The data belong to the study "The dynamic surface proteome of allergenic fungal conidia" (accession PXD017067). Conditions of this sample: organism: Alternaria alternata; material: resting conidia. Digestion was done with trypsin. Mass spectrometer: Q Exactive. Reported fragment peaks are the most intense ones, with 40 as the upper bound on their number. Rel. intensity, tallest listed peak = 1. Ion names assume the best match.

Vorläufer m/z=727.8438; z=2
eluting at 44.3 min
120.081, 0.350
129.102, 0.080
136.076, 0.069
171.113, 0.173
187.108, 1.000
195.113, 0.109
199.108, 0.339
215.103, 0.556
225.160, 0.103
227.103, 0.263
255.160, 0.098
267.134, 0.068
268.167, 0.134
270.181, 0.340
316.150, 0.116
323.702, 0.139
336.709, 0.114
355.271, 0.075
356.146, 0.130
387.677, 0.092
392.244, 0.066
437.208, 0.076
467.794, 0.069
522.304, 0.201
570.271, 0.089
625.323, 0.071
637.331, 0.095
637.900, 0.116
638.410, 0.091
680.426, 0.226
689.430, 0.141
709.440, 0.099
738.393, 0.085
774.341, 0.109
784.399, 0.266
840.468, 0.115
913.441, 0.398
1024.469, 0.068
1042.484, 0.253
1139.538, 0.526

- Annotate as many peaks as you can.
  y2 267.134
y4 522.304
y5 637.331
y6 784.399
y7 913.441
y8 1042.484
y9 1139.538
y9²⁺ 570.271
b2 215.103
b3 316.150
y8-H2O 1024.469
a2 187.108
internal TP-CO 171.113
internal TP 199.108
internal PE 227.103
internal PEE 356.146
internal PEEFDR 774.341
imm. F 120.081

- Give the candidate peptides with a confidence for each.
  DVTPEEFDRVFT
Match probability: 0.99

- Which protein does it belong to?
  1,3,8-trihydroxynaphthalene reductase (BRM2, O93802, Alternaria alternata), residues 110 to 121 (other genes whose proteins hold it: 2).

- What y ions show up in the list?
  y2, y4, y5, y6, y7, y8 and y9.

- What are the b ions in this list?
  b2 and b3.

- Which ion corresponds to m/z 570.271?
  That's y9²⁺ at m/z 570.271, in other words the last 9 residues (PEEFDRVFT), charge 2+.